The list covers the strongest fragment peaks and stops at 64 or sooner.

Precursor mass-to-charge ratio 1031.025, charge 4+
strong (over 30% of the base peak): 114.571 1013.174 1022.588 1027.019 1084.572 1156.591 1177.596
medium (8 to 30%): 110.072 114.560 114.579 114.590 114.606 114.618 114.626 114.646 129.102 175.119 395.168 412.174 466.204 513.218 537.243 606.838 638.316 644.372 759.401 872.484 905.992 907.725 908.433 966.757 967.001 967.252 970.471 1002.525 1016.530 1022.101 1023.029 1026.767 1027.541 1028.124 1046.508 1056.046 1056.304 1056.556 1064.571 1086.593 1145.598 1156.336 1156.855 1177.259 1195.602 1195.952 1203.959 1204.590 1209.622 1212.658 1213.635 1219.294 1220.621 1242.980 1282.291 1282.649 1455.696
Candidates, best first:
#1 DAAHAAFMDKMVRDELAFAGNGKIYSVKPAGDTLAVANR [tentative]
Observed mass: 4120.071 Da
Peak identities: immonium H = 110.072 | y1 = 175.119 | b4 = 395.168 | b5 = 466.204 | b6 = 537.243 | y12^2 = 606.838 | b25^3 = 908.433 | b27^3 = 970.471 | b28^3 = 1013.174 | p-NH3^4 = 1026.767 | p-NH3^4 isotope = 1027.019 | y30^3 = 1064.571 | y11 = 1084.572 | y33^3 = 1195.602 | y12 = 1212.658 | y34^3 = 1219.294 | y35^3 = 1242.980

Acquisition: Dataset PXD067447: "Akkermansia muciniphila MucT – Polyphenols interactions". Organism: Akkermansia muciniphila ATCC BAA-835. Sample conditions: strain: MucT (ATCC BAA-835); material: cells; medium: basal medium; treatment: vehicle control; time: 21 h. Proteins were subjected to digestion with trypsin. These are HCD spectra acquired on Orbitrap Exploris 480.